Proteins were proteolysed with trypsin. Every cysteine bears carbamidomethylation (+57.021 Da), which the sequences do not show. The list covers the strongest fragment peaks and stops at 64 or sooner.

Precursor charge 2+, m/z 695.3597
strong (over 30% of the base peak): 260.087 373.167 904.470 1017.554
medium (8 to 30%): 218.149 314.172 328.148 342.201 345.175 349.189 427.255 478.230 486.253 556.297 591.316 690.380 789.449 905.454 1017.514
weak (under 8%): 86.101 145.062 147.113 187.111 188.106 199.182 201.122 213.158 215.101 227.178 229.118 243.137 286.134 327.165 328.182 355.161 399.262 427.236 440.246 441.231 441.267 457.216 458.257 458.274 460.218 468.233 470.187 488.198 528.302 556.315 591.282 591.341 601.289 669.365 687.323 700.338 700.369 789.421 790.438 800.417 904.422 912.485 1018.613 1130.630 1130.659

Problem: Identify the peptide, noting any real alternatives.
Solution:
  SGDLIDVVLEMAK [0.99]

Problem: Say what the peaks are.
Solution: 145.062 = b2 | 147.113 = y1 | 201.122 = y2-NH3 | 213.158 = int VL | 215.101 = int DV | 218.149 = y2 | 229.118 = int DL | 260.087 = b3 | 314.172 = int DVV | 342.201 = int DLI | 345.175 = a4 | 349.189 = y3 | 355.161 = b4-H2O | 373.167 = b4 | 427.255 = int IDVV | 441.267 = int LIDV | 458.257 = a5 | 460.218 = y4-H2O | 478.230 = y4 | 486.253 = b5 | 591.316 = y5 | 601.289 = b6 | 690.380 = y6 | 700.338 = b7 | 789.449 = y7 | 904.470 = y8 | 912.485 = b9 | 1017.554 = y9 | 1130.659 = y10

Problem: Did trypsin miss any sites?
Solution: It has none.

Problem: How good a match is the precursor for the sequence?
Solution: That is an error of -12.4 ppm, since the calculated m/z is 695.3683.